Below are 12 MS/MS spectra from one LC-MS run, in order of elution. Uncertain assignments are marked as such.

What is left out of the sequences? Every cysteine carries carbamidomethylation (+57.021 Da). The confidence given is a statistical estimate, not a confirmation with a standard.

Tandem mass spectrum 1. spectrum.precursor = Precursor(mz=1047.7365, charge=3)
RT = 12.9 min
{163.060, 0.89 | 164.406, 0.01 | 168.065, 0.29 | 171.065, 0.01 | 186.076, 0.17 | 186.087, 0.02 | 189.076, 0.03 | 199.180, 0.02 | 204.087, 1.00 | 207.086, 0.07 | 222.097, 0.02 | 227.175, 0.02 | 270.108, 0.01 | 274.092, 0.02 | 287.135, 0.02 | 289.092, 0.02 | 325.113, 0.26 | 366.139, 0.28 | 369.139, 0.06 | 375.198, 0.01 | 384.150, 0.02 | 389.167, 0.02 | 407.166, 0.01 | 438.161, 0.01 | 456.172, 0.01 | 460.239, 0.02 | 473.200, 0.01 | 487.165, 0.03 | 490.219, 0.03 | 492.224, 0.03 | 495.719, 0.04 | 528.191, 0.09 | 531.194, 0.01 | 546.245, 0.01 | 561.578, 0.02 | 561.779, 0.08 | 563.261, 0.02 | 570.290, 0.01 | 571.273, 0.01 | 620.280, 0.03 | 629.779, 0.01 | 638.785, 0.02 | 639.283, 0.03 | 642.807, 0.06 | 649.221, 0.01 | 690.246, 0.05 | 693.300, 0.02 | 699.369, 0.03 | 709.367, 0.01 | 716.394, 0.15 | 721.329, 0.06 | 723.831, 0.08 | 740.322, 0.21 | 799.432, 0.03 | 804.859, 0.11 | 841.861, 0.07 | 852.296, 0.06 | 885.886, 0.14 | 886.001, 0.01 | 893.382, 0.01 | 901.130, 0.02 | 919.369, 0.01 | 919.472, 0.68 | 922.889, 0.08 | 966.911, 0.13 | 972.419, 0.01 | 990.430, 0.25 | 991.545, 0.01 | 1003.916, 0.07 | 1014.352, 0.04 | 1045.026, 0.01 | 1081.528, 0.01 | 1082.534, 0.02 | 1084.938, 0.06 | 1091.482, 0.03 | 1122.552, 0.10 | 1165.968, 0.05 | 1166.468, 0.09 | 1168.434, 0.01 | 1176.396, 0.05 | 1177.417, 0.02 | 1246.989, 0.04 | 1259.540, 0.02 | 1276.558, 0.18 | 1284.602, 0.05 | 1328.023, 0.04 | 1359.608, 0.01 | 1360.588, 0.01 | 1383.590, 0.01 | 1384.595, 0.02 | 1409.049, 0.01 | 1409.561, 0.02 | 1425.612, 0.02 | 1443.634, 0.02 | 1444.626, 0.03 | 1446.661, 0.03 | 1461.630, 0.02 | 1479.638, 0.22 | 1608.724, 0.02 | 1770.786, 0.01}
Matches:
* N[+1864.6342]ATPGDTGAGCQK (90%)
Bond coverage: 7 of 12
Order taken from the database: N1-A2, G5-D6, G10-K13
Fragment assignments:
492.224  y4
563.261  y5
620.280  y6
721.329  y7
893.382  y9
990.430  y10
495.719  y10^2+
1091.482  y11
546.245  y11^2+
186.087  b2
287.135  b3
972.419  y10-18
270.108  b3-17
168.065  oxonium HexNAc-2H2O
186.076  oxonium HexNAc-H2O
204.087  oxonium HexNAc
366.139  oxonium HexHexNAc
528.191  oxonium Hex2HexNAc
561.578  Y2^3+
638.785  Y0^2+
740.322  Y1^2+
841.861  Y2^2+
922.889  Y3^2+
1003.916  Y4^2+
1084.938  Y5^2+
1276.558  Y0
1479.638  Y1
639.283  Y0^2+ 13C

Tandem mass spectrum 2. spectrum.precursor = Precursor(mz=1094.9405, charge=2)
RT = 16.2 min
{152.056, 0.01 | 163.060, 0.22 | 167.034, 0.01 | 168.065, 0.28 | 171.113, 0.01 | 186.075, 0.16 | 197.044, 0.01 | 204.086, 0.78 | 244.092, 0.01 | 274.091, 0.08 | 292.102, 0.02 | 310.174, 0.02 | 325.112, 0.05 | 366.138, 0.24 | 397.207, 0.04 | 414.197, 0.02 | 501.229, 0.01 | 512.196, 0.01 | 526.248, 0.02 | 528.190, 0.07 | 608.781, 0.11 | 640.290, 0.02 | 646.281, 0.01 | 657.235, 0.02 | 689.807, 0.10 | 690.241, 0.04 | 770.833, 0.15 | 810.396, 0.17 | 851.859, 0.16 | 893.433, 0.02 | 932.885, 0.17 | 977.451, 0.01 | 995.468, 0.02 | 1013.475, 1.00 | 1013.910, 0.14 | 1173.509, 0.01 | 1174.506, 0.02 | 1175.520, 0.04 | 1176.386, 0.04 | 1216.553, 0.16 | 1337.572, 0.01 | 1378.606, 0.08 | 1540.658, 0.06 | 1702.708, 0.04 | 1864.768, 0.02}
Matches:
* GINESYK, glycosylated (about 1378 Da of glycan, composition uncertain) (90%)
Fragment assignments:
310.174  y2
397.207  y3
526.248  y4
640.290  y5
171.113  b2
414.197  b4
501.229  b5
646.281  b6-18
168.065  oxonium HexNAc-2H2O
186.075  oxonium HexNAc-H2O
204.086  oxonium HexNAc
366.138  oxonium HexHexNAc
528.190  oxonium Hex2HexNAc
608.781  Y2^2+
689.807  Y3^2+
770.833  Y4^2+
810.396  Y0
851.859  Y5^2+
1013.475  Y1
1216.553  Y2
1378.606  Y3
1540.658  Y4
1702.708  Y5
244.092  int(NE)

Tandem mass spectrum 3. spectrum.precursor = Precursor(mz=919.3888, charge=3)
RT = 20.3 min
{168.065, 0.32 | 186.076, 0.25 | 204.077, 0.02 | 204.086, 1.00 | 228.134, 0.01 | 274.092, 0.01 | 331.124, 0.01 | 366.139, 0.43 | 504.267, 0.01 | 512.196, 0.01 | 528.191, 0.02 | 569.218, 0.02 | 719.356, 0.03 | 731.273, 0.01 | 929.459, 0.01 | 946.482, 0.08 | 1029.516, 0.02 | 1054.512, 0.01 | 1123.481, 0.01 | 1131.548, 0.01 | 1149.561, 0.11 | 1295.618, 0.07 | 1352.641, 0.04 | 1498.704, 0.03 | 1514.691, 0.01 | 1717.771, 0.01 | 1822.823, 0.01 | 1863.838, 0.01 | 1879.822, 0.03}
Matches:
* N[+1809.6661]ISQDLEK (90%)
Bond coverage: 2 of 7
Order taken from the database: N1-I2, S3-Q4, D5-K8
Fragment assignments:
504.267  y4
719.356  y6
228.134  b2
168.065  oxonium HexNAc-2H2O
186.076  oxonium HexNAc-H2O
204.086  oxonium HexNAc
366.139  oxonium HexHexNAc
512.196  oxonium HexHexNAcFuc
528.191  oxonium Hex2HexNAc
946.482  Y0
1149.561  Y1
1295.618  Y1+Fuc
1352.641  Y2
1498.704  Y2+Fuc
1514.691  Y3
331.124  int(SQD)

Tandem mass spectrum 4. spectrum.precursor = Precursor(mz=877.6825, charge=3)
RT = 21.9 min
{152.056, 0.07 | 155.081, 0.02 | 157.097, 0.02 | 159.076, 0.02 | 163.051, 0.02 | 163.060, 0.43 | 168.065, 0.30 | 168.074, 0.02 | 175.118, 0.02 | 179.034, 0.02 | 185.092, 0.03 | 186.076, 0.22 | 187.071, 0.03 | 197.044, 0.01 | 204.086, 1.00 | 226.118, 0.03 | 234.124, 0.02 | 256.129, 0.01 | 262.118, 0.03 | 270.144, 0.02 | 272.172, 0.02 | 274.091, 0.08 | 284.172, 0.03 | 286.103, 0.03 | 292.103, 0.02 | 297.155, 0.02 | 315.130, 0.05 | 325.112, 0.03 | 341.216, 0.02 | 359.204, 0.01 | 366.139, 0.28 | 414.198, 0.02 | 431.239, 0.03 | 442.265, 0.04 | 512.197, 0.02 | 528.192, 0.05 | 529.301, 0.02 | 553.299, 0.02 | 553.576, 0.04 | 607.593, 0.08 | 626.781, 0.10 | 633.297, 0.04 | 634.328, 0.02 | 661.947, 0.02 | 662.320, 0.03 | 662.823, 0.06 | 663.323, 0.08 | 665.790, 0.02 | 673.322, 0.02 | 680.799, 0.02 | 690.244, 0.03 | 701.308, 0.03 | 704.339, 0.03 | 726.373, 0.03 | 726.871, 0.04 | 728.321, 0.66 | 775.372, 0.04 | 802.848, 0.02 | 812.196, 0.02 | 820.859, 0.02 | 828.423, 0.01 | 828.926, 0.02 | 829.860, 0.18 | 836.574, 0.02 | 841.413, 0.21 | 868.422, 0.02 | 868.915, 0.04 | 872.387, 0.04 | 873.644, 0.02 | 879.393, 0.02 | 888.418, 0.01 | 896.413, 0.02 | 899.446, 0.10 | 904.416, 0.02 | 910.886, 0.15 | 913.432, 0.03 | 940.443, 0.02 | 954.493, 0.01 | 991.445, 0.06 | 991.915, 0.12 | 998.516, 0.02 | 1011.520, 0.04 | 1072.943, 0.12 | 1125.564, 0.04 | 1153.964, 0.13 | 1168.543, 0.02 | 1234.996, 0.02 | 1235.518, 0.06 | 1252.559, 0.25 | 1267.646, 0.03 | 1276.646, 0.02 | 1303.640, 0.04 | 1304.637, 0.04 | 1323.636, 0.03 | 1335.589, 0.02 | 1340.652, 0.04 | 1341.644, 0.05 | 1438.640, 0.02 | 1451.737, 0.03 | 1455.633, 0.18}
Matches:
* NFSEAASDFHK, glycosylated (about 1378 Da of glycan, composition uncertain) (90%)
Fragment assignments:
284.172  y2
431.239  y3
633.297  y5
704.339  y6
775.372  y7
904.416  y8
991.445  y9
262.118  b2
234.124  a2
168.065  oxonium HexNAc-2H2O
186.076  oxonium HexNAc-H2O
204.086  oxonium HexNAc
366.139  oxonium HexHexNAc
528.192  oxonium Hex2HexNAc
553.576  Y2^3+
607.593  Y3^3+
626.781  Y0^2+
728.321  Y1^2+
829.860  Y2^2+
910.886  Y3^2+
991.915  Y4^2+
1072.943  Y5^2+
1252.559  Y0
1455.633  Y1
159.076  int(AS)

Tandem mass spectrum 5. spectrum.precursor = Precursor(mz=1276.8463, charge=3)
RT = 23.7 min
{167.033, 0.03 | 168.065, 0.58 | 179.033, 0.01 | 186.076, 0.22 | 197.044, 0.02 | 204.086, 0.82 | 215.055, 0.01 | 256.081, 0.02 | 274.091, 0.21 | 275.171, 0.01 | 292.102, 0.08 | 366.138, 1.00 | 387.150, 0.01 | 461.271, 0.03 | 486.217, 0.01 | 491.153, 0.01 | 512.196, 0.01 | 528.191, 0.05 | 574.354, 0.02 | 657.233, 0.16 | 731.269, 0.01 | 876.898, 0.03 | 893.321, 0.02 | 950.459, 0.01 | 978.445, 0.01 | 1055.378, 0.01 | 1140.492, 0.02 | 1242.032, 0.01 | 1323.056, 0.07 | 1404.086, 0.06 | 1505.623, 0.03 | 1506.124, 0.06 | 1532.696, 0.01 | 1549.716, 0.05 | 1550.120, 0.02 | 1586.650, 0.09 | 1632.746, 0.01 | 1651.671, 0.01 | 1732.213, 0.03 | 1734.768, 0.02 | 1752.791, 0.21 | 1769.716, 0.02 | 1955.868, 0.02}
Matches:
* EDAAVNCTDISVQK, glycosylated (about 2279 Da of glycan, composition uncertain) (90%)
Fragment assignments:
275.171  y2
461.271  y4
574.354  y5
950.459  y8
387.150  b4
486.217  b5
168.065  oxonium HexNAc-2H2O
186.076  oxonium HexNAc-H2O
204.086  oxonium HexNAc
274.091  oxonium NeuAc-H2O
292.102  oxonium NeuAc
366.138  oxonium HexHexNAc
528.191  oxonium Hex2HexNAc
657.233  oxonium HexHexNAcNeuAc
876.898  Y1^2+
978.445  Y2^2+
1140.492  Y4^2+
1549.716  Y0
1752.791  Y1
1955.868  Y2
491.153  int(NCTD)

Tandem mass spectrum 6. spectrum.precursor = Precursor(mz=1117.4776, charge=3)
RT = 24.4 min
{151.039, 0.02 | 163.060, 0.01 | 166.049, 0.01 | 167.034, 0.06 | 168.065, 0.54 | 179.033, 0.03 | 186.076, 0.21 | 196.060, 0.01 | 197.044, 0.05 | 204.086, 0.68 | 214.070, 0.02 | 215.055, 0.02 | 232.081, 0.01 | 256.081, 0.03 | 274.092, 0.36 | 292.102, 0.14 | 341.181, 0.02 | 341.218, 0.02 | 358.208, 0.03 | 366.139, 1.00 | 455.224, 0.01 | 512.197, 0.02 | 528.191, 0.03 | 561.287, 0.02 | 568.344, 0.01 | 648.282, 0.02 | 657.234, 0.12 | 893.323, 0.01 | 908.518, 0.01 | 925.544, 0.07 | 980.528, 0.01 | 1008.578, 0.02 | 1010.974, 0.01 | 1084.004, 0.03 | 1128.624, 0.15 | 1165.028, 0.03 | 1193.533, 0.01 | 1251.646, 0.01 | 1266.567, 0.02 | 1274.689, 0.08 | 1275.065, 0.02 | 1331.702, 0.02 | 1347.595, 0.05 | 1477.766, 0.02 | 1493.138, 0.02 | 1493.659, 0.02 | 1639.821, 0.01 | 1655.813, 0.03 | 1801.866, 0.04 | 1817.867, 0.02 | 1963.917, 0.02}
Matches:
* LLNINPN[+2424.8671]K (90%)
Bond coverage: 2 of 7
Order taken from the database: L1-N3, I4-N5, P6-K8
Fragment assignments:
358.208  y3
341.218  b3
568.344  b5
341.181  y3-17
455.224  y4-17
168.065  oxonium HexNAc-2H2O
186.076  oxonium HexNAc-H2O
204.086  oxonium HexNAc
274.092  oxonium NeuAc-H2O
292.102  oxonium NeuAc
366.139  oxonium HexHexNAc
512.197  oxonium HexHexNAcFuc
528.191  oxonium Hex2HexNAc
657.234  oxonium HexHexNAcNeuAc
925.544  Y0
1128.624  Y1
1274.689  Y1+Fuc
1331.702  Y2
1477.766  Y2+Fuc
1655.813  Y4
1817.867  Y5

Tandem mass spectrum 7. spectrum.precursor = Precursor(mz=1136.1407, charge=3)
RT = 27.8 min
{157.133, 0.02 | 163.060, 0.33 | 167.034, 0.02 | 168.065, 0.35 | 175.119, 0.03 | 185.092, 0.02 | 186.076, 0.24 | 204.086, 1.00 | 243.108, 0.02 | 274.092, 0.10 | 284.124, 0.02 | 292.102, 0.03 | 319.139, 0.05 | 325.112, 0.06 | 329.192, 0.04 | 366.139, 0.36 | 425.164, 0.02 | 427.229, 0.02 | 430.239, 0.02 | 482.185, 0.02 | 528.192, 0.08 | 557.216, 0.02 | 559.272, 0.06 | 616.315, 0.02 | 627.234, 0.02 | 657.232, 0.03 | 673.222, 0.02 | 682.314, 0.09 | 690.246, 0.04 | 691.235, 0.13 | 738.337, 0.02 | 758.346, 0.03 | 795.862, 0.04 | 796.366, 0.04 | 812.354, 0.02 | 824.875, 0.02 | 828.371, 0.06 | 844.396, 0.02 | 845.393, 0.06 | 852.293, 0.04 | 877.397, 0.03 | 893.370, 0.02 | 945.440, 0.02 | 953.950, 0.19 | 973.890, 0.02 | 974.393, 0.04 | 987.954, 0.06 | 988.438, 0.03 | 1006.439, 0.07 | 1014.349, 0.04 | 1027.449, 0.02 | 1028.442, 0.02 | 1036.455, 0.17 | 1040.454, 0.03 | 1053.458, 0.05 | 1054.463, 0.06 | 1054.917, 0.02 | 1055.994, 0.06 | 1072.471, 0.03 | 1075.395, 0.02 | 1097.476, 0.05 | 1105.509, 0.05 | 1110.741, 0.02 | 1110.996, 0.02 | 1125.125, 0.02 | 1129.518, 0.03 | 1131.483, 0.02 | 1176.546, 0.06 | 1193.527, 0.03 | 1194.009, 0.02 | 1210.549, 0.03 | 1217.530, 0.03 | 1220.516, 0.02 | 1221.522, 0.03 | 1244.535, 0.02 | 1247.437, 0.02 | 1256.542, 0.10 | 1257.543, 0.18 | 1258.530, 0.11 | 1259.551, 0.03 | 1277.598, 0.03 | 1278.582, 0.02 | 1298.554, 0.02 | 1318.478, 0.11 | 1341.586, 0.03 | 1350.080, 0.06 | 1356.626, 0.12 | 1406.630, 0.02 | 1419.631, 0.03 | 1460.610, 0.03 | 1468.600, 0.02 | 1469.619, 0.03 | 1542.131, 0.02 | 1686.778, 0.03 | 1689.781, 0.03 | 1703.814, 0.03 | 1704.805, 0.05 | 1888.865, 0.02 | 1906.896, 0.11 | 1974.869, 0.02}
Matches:
* AINQTAVECTWTGPR with an N-glycan of about 1703 Da, composition not settled (90%)
Fragment assignments:
175.119  y1
329.192  y3
430.239  y4
616.315  y5
877.397  y7
1006.439  y8
1105.509  y9
1176.546  y10
1277.598  y11
427.229  b4
157.133  a2
168.065  oxonium HexNAc-2H2O
186.076  oxonium HexNAc-H2O
204.086  oxonium HexNAc
366.139  oxonium HexHexNAc
528.192  oxonium Hex2HexNAc
953.950  Y1^2+
1703.814  Y0
1906.896  Y1
243.108  int(NQ)
1704.805  Y0 13C

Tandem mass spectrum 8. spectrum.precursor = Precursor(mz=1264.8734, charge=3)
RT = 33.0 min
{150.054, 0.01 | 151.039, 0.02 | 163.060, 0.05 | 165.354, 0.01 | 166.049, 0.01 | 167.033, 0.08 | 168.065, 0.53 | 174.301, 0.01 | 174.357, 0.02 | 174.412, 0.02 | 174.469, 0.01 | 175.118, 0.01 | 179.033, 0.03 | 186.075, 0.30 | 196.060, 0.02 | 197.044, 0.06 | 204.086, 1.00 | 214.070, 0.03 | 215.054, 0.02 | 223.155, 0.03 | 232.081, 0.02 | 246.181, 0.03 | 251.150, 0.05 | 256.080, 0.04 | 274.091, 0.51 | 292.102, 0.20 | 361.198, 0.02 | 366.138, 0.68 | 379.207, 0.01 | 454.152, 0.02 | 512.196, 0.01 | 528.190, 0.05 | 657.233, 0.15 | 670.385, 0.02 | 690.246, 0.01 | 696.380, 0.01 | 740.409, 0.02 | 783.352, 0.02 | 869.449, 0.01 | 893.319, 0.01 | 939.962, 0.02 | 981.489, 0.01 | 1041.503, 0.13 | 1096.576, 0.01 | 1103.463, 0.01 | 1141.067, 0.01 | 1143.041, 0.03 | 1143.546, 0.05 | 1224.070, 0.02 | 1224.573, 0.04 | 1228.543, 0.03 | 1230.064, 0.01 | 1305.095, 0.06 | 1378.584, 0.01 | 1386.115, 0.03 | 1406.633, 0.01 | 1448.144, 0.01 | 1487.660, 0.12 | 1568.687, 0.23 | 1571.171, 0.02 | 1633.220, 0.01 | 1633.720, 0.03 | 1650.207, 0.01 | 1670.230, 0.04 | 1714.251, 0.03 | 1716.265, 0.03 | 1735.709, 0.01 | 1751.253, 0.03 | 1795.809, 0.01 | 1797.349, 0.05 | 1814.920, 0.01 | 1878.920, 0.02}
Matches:
* HLQTFLENITSSM[+15.9949]DVK, glycosylated (about 1914 Da of glycan, composition uncertain) (90%)
Fragment assignments:
246.181  y2
783.352  y7
251.150  b2
379.207  b3
740.409  b6
869.449  b7
1096.576  b9
361.198  b3-18
223.155  a2
168.065  oxonium HexNAc-2H2O
186.075  oxonium HexNAc-H2O
204.086  oxonium HexNAc
274.091  oxonium NeuAc-H2O
292.102  oxonium NeuAc
366.138  oxonium HexHexNAc
528.190  oxonium Hex2HexNAc
657.233  oxonium HexHexNAcNeuAc
939.962  Y0^2+
1041.503  Y1^2+
1143.041  Y2^2+
1224.070  Y3^2+
1305.095  Y4^2+
1386.115  Y5^2+
1878.920  Y0
1143.546  Y2^2+ 13C
1224.573  Y3^2+ 13C

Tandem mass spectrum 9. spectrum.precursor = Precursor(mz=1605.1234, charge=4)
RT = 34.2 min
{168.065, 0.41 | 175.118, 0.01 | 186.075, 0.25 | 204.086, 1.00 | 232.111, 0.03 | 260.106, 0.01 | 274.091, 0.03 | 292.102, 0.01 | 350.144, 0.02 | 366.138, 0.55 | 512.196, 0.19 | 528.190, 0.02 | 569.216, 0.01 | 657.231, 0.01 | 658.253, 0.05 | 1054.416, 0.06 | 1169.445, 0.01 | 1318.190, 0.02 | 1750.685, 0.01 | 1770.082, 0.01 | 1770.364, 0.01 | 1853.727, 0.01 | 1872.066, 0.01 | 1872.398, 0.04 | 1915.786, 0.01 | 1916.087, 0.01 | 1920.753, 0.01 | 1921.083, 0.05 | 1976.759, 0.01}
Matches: no peptide assigned

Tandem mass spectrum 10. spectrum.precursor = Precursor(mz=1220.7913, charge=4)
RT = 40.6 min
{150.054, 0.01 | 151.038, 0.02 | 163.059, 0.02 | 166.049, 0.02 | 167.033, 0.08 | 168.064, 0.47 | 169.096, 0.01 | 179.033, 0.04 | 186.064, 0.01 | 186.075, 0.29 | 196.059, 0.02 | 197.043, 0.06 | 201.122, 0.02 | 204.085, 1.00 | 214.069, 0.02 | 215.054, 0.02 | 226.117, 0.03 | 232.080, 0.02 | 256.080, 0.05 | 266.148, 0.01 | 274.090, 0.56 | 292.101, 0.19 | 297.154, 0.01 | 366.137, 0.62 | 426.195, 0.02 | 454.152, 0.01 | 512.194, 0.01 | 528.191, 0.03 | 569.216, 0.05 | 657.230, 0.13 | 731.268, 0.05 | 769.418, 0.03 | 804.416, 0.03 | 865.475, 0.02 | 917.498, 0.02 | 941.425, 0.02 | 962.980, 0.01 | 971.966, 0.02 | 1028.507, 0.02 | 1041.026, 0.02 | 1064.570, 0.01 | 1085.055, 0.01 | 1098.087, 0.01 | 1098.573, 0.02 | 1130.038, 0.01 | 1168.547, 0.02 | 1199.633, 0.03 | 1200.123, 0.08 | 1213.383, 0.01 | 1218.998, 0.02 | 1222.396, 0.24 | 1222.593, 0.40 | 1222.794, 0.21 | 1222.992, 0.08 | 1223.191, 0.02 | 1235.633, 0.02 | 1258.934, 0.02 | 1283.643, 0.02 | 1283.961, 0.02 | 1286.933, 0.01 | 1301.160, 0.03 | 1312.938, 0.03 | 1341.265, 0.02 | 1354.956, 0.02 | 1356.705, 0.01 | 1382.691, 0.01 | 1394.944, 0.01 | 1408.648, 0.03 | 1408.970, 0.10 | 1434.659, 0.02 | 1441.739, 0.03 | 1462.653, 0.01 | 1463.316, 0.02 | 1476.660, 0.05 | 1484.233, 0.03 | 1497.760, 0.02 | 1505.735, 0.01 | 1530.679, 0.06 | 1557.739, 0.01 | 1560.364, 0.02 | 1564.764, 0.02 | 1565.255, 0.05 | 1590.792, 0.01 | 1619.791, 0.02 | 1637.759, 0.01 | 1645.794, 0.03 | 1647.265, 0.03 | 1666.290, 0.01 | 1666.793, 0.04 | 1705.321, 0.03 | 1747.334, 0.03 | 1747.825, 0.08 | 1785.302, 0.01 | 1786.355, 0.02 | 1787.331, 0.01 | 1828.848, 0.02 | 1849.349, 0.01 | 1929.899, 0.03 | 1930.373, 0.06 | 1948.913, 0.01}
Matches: no confident match

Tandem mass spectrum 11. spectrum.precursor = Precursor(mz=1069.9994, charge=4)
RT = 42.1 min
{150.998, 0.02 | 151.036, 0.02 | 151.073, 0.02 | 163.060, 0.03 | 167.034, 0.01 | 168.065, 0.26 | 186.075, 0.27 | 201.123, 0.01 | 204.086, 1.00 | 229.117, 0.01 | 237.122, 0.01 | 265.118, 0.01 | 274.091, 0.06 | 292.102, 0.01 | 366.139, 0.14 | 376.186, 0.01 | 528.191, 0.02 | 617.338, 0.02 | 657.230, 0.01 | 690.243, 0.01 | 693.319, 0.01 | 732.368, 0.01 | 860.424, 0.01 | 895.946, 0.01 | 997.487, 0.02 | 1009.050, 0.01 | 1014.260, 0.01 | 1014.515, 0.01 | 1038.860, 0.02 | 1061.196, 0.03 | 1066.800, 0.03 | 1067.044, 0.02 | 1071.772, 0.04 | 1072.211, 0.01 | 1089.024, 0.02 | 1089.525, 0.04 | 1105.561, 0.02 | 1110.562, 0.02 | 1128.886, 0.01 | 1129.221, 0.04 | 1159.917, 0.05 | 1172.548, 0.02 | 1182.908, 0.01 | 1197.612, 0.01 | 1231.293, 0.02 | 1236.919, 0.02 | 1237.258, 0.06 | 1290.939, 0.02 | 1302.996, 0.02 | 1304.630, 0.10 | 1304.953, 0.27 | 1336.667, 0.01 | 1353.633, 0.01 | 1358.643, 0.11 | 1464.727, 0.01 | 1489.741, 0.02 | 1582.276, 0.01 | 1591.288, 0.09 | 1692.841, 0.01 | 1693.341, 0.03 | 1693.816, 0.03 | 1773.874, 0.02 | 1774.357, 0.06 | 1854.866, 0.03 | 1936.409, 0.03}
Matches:
* EEQYNSTYRVVSVLTVLHQDWLNGK, glycosylated (about 1298 Da of glycan, composition uncertain) (90%)
Fragment assignments:
617.338  y5
732.368  y6
860.424  y7
997.487  y8
1110.562  y9
168.065  oxonium HexNAc-2H2O
186.075  oxonium HexNAc-H2O
204.086  oxonium HexNAc
366.139  oxonium HexHexNAc
528.191  oxonium Hex2HexNAc
1061.196  Y1^3+
1128.886  Y2^3+
1182.908  Y3^3+
1236.919  Y4^3+
1290.939  Y5^3+
1489.741  Y0^2+
1591.288  Y1^2+
1692.841  Y2^2+
1773.874  Y3^2+
1854.866  Y4^2+
201.123  int(TV)
237.122  int(TY-28)
265.118  int(TY)
1129.221  Y2^3+ 13C
1237.258  Y4^3+ 13C
1693.341  Y2^2+ 13C

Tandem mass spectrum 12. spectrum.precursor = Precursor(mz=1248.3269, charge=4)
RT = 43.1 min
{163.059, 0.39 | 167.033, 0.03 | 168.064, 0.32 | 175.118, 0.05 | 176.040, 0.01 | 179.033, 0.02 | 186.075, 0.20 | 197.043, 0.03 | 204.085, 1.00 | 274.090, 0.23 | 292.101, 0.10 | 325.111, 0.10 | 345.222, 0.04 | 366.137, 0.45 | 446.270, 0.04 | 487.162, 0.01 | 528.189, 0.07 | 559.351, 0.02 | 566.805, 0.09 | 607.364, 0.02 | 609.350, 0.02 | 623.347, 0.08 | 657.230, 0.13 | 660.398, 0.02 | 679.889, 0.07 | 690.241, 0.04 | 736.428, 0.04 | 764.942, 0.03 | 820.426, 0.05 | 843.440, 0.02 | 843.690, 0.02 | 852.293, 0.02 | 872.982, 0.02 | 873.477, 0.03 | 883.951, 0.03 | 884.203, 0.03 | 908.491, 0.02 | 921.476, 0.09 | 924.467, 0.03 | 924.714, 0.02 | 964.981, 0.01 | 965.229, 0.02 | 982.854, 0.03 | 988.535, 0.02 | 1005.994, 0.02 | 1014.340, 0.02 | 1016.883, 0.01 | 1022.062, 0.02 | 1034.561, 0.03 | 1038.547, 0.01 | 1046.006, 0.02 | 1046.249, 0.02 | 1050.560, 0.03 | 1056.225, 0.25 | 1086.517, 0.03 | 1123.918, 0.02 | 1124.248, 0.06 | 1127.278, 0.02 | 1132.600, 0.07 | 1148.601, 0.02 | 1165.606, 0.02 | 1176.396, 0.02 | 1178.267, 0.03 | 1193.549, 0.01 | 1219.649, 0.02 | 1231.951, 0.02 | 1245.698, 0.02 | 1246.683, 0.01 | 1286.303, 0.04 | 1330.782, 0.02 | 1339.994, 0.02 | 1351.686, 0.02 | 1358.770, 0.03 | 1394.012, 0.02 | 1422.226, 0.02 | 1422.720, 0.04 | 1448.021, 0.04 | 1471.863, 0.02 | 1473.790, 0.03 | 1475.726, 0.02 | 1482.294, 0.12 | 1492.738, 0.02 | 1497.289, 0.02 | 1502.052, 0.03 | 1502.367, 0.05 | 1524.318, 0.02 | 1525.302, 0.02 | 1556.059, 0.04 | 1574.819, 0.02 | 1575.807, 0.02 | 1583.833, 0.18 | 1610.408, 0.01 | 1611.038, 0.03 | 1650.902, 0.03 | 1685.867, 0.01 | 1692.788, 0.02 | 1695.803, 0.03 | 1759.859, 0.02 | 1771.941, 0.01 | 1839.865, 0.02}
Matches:
* LSLHRPALEDLLLGSEANLTCTLTGLR carrying about 2027 Da of N-glycan of unsettled composition (90%)
Fragment assignments:
175.118  y1
345.222  y3
446.270  y4
559.351  y5
660.398  y6
820.426  y7
921.476  y8
1034.561  y9
1148.601  y10
1219.649  y11
1492.738  y14
1038.547  y19^2+
607.364  b5
1132.600  b10
566.805  b10^2+
1245.698  b11
623.347  b11^2+
1358.770  b12
679.889  b12^2+
1471.863  b13
736.428  b13^2+
764.942  b14^2+
872.982  b16^2+
908.491  b17^2+
1022.062  b19^2+
1475.726  y14-17
1330.782  a12
168.064  oxonium HexNAc-2H2O
186.075  oxonium HexNAc-H2O
204.085  oxonium HexNAc
366.137  oxonium HexHexNAc
528.189  oxonium Hex2HexNAc
988.535  Y0^3+
1056.225  Y1^3+
1123.918  Y2^3+
1231.951  Y4^3+
1482.294  Y0^2+
1583.833  Y1^2+
873.477  b16^2+ 13C
1124.248  Y2^3+ 13C

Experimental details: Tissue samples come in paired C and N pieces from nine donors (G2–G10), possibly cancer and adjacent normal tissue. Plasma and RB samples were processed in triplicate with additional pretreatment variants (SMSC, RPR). Proteolytic enzyme: trypsin. Fragmentation technique: HCD.